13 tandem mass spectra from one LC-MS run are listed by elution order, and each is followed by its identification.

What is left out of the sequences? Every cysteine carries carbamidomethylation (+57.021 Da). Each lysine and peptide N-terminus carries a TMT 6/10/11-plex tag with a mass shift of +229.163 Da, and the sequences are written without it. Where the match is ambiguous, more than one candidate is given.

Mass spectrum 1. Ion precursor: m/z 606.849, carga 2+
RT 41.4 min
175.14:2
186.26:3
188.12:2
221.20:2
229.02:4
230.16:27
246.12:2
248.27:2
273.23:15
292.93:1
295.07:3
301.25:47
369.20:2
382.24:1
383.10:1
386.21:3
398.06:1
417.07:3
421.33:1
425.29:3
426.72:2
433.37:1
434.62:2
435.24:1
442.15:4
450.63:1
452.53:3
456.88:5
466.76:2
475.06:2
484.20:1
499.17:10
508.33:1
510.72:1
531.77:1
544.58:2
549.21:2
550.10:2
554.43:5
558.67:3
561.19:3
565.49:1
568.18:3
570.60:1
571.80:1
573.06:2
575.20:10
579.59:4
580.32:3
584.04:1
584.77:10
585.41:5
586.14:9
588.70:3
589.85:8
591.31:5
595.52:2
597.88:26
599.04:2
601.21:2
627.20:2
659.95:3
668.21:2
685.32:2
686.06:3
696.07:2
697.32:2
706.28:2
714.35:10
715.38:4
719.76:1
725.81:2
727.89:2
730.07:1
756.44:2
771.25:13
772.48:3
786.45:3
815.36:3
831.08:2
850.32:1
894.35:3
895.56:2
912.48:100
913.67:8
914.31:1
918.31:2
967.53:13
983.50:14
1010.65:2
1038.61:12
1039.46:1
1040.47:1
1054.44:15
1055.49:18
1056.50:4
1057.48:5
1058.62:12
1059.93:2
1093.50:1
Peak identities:
y(4) 442.15
y(8) 815.36
y(9) +P 912.48
y(9)++ 456.88
b(1) +A 301.25
b(4) +PTS 586.14
b(6) +QG 771.25
b(8) +PV 967.53
b(9) +A 1038.61
y(2)-NH3 229.02
y(4)-NH3 425.29
y(9)-H2O 894.35
b(4)-H2O 568.18
a(1) 273.23
b(3) or y(5) 499.17
y(7) or b(5) 714.35
p-H2O++ 597.88
y(9) 13C 913.67
b(9) 13C 1039.46
Possible identities:
  APTSQGPVAR [0.99]
Chemical formula: C49[13C]4H90N15[15N]O16
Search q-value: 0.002
Protein: Uncharacterized protein (PAPYR_10869, A0ABQ8U4Z2)
Position in protein: 30-39
Order not shown by the fragments: T3-S4, Q5-G6, P7-V8

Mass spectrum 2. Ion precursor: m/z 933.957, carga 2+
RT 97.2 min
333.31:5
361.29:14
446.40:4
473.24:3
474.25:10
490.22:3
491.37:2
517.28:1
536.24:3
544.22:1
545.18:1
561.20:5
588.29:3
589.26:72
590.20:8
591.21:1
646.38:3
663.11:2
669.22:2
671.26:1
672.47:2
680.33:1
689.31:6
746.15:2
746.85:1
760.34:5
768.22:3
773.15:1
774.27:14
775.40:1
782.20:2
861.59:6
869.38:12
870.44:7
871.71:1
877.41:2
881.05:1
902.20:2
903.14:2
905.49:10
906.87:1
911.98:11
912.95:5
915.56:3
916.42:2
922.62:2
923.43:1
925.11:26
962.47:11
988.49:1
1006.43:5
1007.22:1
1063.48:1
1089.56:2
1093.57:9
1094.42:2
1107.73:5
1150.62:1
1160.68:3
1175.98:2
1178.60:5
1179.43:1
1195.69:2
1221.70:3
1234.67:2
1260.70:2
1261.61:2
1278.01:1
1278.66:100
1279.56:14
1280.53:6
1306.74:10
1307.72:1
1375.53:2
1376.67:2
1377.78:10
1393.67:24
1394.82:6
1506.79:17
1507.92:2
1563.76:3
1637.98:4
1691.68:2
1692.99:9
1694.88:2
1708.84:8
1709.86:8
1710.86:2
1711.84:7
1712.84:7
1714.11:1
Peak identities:
y(3) +WER 490.22
y(5) +QA 689.31
y(6) +A 760.34
y(7) +T 861.59
y(8) +T 962.47
y(9) +M 1093.57
y(10) +Q 1221.70
y(11) +G 1278.66
y(12) +D 1393.67
y(13) +I 1506.79
b(1) +M 361.29
b(2) +I 474.25
b(3) +D 589.26
b(4) +G 646.38
b(5) +Q 774.27
b(6) +M 905.49
b(7) +T 1006.43
b(8) +T 1107.73
b(9) +A 1178.60
b(10) +Q 1306.74
b(11) +A 1377.78
b(12) +W 1563.76
b(13) +E 1692.99
b(8)-H2O 1089.56
b(9)-H2O 1160.68
a(1) 333.31
a(2) 446.40
p-H2O++ 925.11
b(3) 13C 590.20
b(5) 13C 775.40
y(9) 13C 1094.42
b(9) 13C 1179.43
y(11) 13C 1279.56
b(10) 13C 1307.72
y(12) 13C 1394.82
y(13) 13C 1507.92
Possible identities:
  MIDGQMTTAQAWER [0.99]
Chemical formula: C76[13C]4H128N21[15N]O25S2
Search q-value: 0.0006
Protein: ceramide glucosyltransferase (PAPYR_7177, A0ABQ8UHK1)
Position in protein: 259-272
Order not shown by the fragments: none

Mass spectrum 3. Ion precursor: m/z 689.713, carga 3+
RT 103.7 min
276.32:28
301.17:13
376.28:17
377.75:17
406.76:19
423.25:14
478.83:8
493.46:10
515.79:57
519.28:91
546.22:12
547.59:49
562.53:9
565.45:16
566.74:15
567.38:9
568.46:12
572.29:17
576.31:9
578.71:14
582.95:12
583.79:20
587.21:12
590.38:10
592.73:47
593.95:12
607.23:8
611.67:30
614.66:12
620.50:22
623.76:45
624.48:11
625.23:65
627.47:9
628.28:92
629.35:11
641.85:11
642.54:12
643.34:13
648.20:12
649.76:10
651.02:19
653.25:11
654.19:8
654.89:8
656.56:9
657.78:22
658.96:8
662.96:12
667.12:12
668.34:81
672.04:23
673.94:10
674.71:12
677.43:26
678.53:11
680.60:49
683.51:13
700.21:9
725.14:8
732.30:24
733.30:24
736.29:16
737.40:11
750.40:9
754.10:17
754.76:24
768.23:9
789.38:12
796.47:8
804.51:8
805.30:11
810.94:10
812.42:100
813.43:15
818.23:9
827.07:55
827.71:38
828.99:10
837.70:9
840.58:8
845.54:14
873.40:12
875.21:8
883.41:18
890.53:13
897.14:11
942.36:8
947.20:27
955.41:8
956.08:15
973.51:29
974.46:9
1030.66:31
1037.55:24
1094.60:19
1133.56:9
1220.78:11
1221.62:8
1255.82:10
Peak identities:
y(7) 812.42
y(8) +A 883.41
y(10) +PG 1037.55
y(10)++ 519.28
y(11) +G 1094.60
y(11)++ 547.59
y(13)++ +LQ 668.34
b(4) 572.29
b(5) +C 732.30
b(6) +L 845.54
b(7) +Q 973.51
b(8) +G 1030.66
b(8)++ 515.79
b(10)++ +PG 592.73
b(11)++ +A 628.28
b(16)++ 890.53
b(17)++ +L 947.20
b(7)-H2O 955.41
y(7) 13C 813.43
b(7) 13C 974.46
Possible identities:
  SLAACLQGPGAPQAEVLR [0.90]
Chemical formula: C86[13C]4H152N25[15N]O27S
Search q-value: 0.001
Protein: Uncharacterized protein (PAPYR_289, A0ABQ8UVY1)
Position in protein: 474-491
Order not shown by the fragments: S1-A4, P9-G10, P12-V16

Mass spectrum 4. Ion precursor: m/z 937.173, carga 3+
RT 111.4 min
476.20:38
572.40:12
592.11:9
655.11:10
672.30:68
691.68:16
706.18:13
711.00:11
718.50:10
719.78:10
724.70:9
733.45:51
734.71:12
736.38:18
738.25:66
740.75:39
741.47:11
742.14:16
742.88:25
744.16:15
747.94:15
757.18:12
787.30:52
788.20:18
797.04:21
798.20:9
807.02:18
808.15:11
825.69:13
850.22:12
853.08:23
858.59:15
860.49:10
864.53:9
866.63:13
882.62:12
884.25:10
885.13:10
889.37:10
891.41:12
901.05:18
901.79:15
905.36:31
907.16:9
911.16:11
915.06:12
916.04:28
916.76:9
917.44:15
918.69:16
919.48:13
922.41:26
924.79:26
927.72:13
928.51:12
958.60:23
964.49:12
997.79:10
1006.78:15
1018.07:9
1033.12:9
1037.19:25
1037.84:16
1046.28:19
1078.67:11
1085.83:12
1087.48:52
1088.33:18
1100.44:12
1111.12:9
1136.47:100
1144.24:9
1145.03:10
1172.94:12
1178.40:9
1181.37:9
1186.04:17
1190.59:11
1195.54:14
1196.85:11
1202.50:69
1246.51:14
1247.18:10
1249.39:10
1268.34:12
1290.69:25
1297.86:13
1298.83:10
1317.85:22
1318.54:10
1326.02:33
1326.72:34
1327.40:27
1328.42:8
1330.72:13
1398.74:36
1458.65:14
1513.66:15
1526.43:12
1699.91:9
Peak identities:
y(6) 736.38
y(7) +Q 864.53
y(19)++ 1046.28
y(20)+++ +Q 740.75
b(13)++ 807.02
b(18)++ 1087.48
b(19)++ +L 1144.24
b(21)++ +TF 1268.34
b(22)++ +V 1317.85
y(13)-H2O++ 733.45
b(3)-H2O 572.40
b(4) or y(6)-H2O 718.50
y(17)++ or y(8)-H2O 917.44
b(17)++ or y(19)-H2O++ 1037.19
Possible identities:
  SLCQTRPVGPSVTFNAQTLTFVR at M+1 [0.99]
Chemical formula: C121[13C]4H203N34[15N]O36S
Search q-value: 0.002
Protein: NADH:flavin oxidoreductase (PAPYR_4020, A0ABQ8UNS5)
Position in protein: 203-225
Order not shown by the fragments: S1-C3, T5-T13, F14-A16, T20-F21

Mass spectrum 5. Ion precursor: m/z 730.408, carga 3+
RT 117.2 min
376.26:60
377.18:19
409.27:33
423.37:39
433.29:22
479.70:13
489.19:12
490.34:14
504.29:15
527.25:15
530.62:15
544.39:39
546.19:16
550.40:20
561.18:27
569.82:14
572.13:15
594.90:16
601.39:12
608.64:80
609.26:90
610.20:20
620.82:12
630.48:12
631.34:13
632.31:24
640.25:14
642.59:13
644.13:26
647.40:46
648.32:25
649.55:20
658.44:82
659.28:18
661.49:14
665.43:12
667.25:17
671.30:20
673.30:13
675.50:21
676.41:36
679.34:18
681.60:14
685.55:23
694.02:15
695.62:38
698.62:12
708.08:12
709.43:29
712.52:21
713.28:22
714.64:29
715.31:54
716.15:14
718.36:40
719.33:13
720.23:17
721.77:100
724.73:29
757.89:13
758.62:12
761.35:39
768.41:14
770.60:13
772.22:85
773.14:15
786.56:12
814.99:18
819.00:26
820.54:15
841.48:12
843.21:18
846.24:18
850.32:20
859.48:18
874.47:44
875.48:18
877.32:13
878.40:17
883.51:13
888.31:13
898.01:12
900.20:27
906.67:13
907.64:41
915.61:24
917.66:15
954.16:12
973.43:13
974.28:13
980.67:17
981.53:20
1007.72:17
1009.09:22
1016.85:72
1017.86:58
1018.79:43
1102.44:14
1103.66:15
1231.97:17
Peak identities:
y(4) 550.40
y(5) +P 647.40
y(6) +N 761.35
y(7) +I 874.47
y(8) +V 973.43
y(9) +E 1102.44
b(3)++ +Q(deam)KE 423.37
b(5)++ +LE 544.39
b(7)++ +EV 658.44
b(8)++ +I 715.31
b(9)++ +N 772.22
b(10)++ +P 820.54
b(11)++ +I 877.32
y(5) 13C 648.32
y(7) 13C 875.48
Possible identities:
  Q(deam)KELEEVINPIMMR [0.98]
Chemical formula: C90[13C]8H167N21[15N]2O28S2
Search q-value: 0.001
Protein: Heat shock cognate 70 kDa protein (PAPYR_3570, A0ABQ8ULX2)
Position in protein: 600-613
Order not shown by the fragments: Q1-E3, L4-E5, M12-R14

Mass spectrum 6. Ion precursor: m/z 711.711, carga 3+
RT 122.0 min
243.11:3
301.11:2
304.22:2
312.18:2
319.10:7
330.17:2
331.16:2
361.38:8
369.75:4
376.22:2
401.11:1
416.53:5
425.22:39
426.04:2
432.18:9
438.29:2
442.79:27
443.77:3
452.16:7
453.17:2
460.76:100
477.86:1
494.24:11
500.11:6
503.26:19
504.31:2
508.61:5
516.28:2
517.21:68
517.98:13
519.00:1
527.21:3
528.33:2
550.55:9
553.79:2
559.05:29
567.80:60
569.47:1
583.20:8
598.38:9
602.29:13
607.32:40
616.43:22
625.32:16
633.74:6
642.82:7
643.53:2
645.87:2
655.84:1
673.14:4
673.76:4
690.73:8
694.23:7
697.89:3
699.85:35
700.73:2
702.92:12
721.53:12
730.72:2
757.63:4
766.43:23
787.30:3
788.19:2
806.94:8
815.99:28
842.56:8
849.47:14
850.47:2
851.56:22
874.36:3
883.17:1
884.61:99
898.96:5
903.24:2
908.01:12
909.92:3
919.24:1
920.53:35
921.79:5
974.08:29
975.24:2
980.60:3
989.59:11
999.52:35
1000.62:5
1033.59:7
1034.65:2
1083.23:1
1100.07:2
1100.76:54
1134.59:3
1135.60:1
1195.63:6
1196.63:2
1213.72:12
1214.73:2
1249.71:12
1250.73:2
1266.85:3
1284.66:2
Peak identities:
y(2) +YH 319.10
y(3) +L 432.18
y(4) +A 503.26
y(5) +V 602.29
y(7) +NA 787.30
y(8) +P 884.61
y(8)++ 442.79
y(9) +D 999.52
y(10) +T 1100.76
y(10)++ 550.55
y(11) +L 1213.72
y(12) +A 1284.66
y(12)++ 642.82
b(2) +TY 494.24
b(4) +LN 721.53
b(4)++ 361.38
b(5) +Q 849.47
b(5)++ 425.22
b(6) +A 920.53
b(6)++ 460.76
b(7) +L 1033.59
b(8) +T 1134.59
b(8)++ 567.80
b(9) +D 1249.71
b(9)++ 625.32
b(12)++ +PNA 766.43
b(13)++ +V 815.99
b(14)++ +A 851.56
b(15)++ +L 908.01
b(16)++ +Y 989.59
y(11)-H2O++ 598.38
b(8)-H2O++ 559.05
b(9)-H2O++ 616.43
b(3) or y(11)++ 607.32
y(4) 13C 504.31
y(7) 13C 788.19
b(5) 13C 850.47
y(9) 13C 1000.62
b(7) 13C 1034.65
b(8) 13C 1135.60
y(11) 13C 1214.73
b(9) 13C 1250.73
Possible identities:
  TYLNQALTDPNAVALYH [0.99]
Chemical formula: C94[13C]4H150N23[15N]O29
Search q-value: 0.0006
Protein: Tenascin (PAPYR_951, A0ABQ8UT77)
Position in protein: 1902-1918
Order not shown by the fragments: T1-Y2, L3-N4, N11-A12

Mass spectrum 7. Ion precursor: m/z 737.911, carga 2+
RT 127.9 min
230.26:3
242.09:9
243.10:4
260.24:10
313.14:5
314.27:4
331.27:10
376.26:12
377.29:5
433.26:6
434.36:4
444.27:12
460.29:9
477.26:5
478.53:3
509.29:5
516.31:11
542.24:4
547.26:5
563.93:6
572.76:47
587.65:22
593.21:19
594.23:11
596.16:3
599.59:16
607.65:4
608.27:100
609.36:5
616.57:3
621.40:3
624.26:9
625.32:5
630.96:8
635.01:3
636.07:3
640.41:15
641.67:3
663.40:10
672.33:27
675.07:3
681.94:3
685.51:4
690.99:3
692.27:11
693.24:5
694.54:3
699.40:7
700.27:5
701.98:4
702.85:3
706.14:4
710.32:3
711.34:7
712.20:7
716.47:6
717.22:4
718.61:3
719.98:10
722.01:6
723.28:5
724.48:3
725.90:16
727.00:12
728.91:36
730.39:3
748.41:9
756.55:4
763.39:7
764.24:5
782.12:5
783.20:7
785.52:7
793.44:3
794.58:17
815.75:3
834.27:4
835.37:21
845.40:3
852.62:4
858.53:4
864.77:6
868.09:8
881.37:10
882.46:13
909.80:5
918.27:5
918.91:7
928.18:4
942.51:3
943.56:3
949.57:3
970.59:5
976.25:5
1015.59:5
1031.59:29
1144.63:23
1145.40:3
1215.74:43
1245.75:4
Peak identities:
y(2) +QL 260.24
y(3) +A 331.27
y(4) +L 444.27
y(6) +PV 640.41
y(10) 1015.59
b(2) +MV 460.29
b(3) +S 547.26
b(5) +SN 748.41
b(6) +S 835.37
b(8) +PV 1031.59
b(9) +L 1144.63
b(10) +A 1215.74
y(2)-H2O 242.09
b(5)-H2O 730.39
p-H2O++ 728.91
Possible identities:
  MVSSNSPVLAQL [0.99]
Chemical formula: C61[13C]4H112N15[15N]O20S
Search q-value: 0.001
Protein: T-complex protein 1 subunit delta (PAPYR_8727, A0ABQ8UA52)
Position in protein: 153-164
Order not shown by the fragments: M1-V2, S4-N5, P7-V8, Q11-L12

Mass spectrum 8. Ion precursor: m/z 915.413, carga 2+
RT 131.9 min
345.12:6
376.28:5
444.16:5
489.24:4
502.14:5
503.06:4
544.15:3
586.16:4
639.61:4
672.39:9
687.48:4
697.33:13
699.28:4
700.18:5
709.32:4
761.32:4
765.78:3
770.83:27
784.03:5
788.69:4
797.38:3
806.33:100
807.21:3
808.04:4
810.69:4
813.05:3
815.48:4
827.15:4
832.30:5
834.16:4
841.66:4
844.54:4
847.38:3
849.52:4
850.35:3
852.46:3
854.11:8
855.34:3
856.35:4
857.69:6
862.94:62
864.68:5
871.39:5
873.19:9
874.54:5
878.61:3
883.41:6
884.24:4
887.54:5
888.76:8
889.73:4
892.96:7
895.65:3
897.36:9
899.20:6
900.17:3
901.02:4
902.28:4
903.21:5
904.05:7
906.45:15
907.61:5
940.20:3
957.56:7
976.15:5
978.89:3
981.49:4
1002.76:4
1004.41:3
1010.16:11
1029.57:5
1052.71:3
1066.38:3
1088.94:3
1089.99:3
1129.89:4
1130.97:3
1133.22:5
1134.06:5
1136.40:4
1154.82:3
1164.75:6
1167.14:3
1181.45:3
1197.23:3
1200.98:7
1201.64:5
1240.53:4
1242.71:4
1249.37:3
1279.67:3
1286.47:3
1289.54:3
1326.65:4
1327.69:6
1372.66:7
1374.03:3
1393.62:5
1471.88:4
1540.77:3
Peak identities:
y(11) 1286.47
b(1) +D 345.12
b(3) +QA 544.15
b(4) +Q 672.39
b(5) +C 832.30
b(8) +GSC 1136.40
b(10) +WA 1393.62
b(11) +F 1540.77
b(5)-NH3 815.48
b(6)-H2O 871.39
p-H2O++ 906.45
Possible identities:
  DQAQCGSCWAFALS [0.90]
Chemical formula: C75[13C]4H117N20[15N]O25S2
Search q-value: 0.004
Protein: Gut-specific cysteine proteinase (PAPYR_6315, A0ABQ8UFJ1)
Position in protein: 92-105
Order not shown by the fragments: Q2-A3, G6-C8, W9-A10, A12-S14

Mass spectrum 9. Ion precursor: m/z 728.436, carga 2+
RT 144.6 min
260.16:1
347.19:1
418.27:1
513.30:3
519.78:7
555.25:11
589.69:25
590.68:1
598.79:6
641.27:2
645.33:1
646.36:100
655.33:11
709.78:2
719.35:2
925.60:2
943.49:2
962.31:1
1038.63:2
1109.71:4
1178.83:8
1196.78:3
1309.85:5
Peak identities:
y(2) +IQ 260.16
y(3) +S 347.19
y(4) +A 418.27
y(6) +DI 646.36
y(9) +PVT 943.49
b(9) 1109.71
b(10) +S 1196.78
b(11) +I 1309.85
b(10)-H2O 1178.83
Possible identities:
  VALPVTDIASIQ [0.99]
Chemical formula: C63[13C]4H115N14[15N]O20
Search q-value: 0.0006
Protein: Narbonolide/10-deoxymethynolide synthase PikA1 (PAPYR_8948, A0ABQ8U9J5)
Position in protein: 5706-5717
Order not shown by the fragments: V1-L3, P4-T6, D7-I8

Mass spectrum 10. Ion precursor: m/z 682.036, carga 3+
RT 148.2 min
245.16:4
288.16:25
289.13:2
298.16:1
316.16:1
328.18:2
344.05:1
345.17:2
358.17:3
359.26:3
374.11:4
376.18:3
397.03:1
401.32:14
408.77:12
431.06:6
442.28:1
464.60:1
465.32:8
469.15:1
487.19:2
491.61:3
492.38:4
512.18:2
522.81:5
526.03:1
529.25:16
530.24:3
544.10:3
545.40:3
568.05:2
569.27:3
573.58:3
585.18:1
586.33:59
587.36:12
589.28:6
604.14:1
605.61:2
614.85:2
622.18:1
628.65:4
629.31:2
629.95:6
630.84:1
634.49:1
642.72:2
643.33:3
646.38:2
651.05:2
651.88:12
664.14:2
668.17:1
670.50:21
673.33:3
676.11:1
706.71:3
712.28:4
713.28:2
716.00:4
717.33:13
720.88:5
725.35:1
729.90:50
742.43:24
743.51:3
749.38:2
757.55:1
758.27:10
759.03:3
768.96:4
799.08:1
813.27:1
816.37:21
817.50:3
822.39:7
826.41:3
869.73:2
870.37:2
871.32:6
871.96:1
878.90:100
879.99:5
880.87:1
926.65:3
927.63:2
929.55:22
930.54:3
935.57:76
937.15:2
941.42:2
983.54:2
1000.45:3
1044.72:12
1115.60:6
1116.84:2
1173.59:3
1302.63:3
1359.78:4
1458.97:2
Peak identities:
y(2) +IR 288.16
y(3) +L 401.32
y(4) +Q 529.25
y(5) +G 586.33
y(7) +GV 742.43
y(8) +E 871.32
y(9) +Q(deam) 1000.45
y(10) +D 1115.60
b(3) +DPF 589.28
b(4) +Q 717.33
b(5) +V 816.37
b(5)++ 408.77
b(6) +L 929.55
b(8) +DQ(deam) 1173.59
b(9) +E 1302.63
b(9)++ 651.88
b(11)++ +GV 729.90
b(12)++ +G 758.27
b(13)++ +Q 822.39
b(14)++ +L 878.90
b(15)++ +I 935.57
y(5)-NH3 569.27
b(11)-H2O++ 720.88
y(4) 13C 530.24
y(7) 13C 743.51
b(5) 13C 817.50
b(6) 13C 930.54
Possible identities:
  DPFQVLDQ(deam)EGVGQLIR [0.99]
Chemical formula: C88[13C]4H147N22[15N]O29
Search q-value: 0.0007
Protein: Pyruvate, phosphate dikinase (PPDK, A0SNX6)
Position in protein: 794-809
Order not shown by the fragments: D1-F3, G10-V11

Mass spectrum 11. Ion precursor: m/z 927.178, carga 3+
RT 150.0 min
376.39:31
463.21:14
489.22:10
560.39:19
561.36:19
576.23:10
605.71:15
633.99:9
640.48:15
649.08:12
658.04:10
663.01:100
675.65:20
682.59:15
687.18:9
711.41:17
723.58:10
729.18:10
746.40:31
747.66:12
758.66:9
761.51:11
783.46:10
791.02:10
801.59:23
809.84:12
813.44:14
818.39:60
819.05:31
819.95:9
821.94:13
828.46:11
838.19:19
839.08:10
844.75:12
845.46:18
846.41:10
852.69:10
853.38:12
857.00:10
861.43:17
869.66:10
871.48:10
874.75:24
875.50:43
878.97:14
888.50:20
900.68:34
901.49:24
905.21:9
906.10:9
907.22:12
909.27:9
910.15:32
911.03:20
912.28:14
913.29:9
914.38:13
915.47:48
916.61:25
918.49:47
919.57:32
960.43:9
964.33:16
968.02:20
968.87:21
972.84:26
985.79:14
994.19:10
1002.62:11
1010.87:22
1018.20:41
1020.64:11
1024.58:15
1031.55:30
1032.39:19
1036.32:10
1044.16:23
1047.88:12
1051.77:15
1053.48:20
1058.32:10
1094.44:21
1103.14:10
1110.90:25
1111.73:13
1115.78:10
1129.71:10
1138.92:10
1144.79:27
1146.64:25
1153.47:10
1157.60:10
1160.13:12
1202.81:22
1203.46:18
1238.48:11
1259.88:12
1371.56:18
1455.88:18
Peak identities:
y(1) +K 376.39
y(3) +AI 560.39
y(5) +AD 746.40
y(6) +D 861.43
y(7) +G 918.49
y(8) +L 1031.55
y(9) +I 1144.79
y(12) +PVD 1455.88
b(6) 915.47
b(7) +S 1002.62
b(10)++ +HAN 663.01
b(13)++ +PVD 818.39
b(21)++ 1202.81
b(11)++ or b(5)-H2O 711.41
b(6) 13C 916.61
y(7) 13C 919.57
y(8) 13C 1032.39
Possible identities:
  FLPAAWSHANPVDILGDADAIK [0.99]
Chemical formula: C123[13C]8H201N29[15N]2O35
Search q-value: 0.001
Protein: Acetyl-CoA synthetase (PAPYR_1269, A0ABQ8UX06)
Position in protein: 471-492
Order not shown by the fragments: F1-W6, H8-N10, P11-D13, A18-D19, A20-I21

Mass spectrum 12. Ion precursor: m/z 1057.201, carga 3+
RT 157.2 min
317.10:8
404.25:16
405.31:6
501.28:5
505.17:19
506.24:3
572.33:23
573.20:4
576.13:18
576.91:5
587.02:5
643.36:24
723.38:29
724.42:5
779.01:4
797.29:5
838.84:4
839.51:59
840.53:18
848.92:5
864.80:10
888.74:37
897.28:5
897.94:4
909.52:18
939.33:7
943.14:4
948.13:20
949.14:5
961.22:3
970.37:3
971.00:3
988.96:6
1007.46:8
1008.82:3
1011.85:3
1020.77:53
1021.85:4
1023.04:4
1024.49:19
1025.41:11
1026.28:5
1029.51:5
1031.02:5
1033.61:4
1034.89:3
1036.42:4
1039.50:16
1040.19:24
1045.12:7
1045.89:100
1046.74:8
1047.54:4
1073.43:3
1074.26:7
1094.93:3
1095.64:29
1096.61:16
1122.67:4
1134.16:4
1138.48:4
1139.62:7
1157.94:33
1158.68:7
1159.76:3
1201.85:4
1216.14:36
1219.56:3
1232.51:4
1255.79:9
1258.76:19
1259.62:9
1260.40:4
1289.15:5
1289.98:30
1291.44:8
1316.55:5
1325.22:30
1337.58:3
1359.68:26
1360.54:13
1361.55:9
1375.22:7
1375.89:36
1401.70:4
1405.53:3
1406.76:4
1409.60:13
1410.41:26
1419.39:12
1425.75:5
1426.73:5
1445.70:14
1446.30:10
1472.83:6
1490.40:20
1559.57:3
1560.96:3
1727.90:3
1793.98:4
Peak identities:
y(3) +AAR 317.10
y(4) +S 404.25
y(5) +T 505.17
y(7) +FA 723.38
y(8) +W 909.52
y(9) +D 1024.49
y(10) +A 1095.64
y(11) +Y 1258.76
y(12) +T 1359.68
y(13) +L 1472.83
y(16) +PAS 1727.90
y(16)++ 864.80
b(3) +SLA 501.28
b(4) +A 572.33
b(5) +A 643.36
b(7) +PV 839.51
b(16)++ 848.92
y(9)-NH3 1007.46
y(4) 13C 405.31
y(5) 13C 506.24
b(4) 13C 573.20
y(7) 13C 724.42
b(7) 13C 840.53
y(9) 13C 1025.41
y(10) 13C 1096.61
y(11) 13C 1259.62
y(12) 13C 1360.54
Possible identities:
  SLAAAPVPAM(ox)GDDPASLTYADWFATSAAR at M+1 [0.90]
Chemical formula: C138[13C]4H215N34[15N]O45S
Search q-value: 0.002
Protein: Eukaryotic translation initiation factor 5 (PAPYR_3947, A0ABQ8UN48)
Position in protein: 832-860
Order not shown by the fragments: S1-A3, P6-V7, P8-D13, P14-S16, F23-A24, A27-R29

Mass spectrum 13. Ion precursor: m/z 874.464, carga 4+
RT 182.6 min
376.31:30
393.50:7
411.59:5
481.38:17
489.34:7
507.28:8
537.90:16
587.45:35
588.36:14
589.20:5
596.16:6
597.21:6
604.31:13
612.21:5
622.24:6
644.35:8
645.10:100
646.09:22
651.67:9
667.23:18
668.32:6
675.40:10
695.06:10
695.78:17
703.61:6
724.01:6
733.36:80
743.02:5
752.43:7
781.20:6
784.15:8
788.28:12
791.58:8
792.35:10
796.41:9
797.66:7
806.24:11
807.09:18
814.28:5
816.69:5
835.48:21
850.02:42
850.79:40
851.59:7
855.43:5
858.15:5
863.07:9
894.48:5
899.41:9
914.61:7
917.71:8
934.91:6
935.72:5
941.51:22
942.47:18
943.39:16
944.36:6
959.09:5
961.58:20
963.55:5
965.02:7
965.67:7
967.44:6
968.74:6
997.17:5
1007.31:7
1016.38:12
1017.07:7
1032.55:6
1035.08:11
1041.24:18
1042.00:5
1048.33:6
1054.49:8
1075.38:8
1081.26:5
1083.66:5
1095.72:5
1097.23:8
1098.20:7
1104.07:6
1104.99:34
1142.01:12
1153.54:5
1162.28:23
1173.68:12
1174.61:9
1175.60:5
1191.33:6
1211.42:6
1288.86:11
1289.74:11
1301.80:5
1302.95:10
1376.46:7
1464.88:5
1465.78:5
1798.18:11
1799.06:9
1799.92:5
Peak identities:
y(1) +K 376.31
y(2) +M 507.28
y(3) +C 667.23
y(4) +E 796.41
y(9) 1288.86
y(9)++ 645.10
y(13)++ 850.02
y(16)++ +FGQ 1016.38
y(19)++ +VQY 1211.42
b(5) 814.28
b(6) +F 961.58
b(6)++ 481.38
b(7)++ +L 537.90
b(8) +V 1173.68
b(8)++ 587.45
b(9) +Q 1301.80
b(9)++ 651.67
b(10) +Y 1464.88
b(10)++ 733.36
b(13)++ +FGQ 899.41
b(15)++ +PV 997.17
b(17)++ +LT 1104.07
y(2)-H2O 489.34
b(8) 13C 1174.61
y(9) 13C 1289.74
b(10) 13C 1465.78
Possible identities:
  MINPEFLVQYFGQPVLTPPQGLECMK [0.99]
Chemical formula: C155[13C]8H254N34[15N]2O42S3
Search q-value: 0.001
Protein: Clathrin heavy chain (PAPYR_10260, A0ABQ8U846)
Position in protein: 637-662
Order not shown by the fragments: M1-E5, F11-Q13, P14-V15, L16-T17, P18-L22

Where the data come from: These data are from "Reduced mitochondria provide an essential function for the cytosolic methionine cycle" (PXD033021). The analysed material came from Paratrimastix pyriformis. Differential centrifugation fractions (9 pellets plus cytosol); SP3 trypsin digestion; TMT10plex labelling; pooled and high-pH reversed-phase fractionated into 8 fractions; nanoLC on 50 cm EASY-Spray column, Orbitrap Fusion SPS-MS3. Sample details: material: cells; tmt channels: differential centrifugation subcellular fractions (LOPIT). Protein cleavage by trypsin. How were the spectra acquired? On Orbitrap Fusion, using CID. Expect fragment mass errors of up to 0.5 m/z.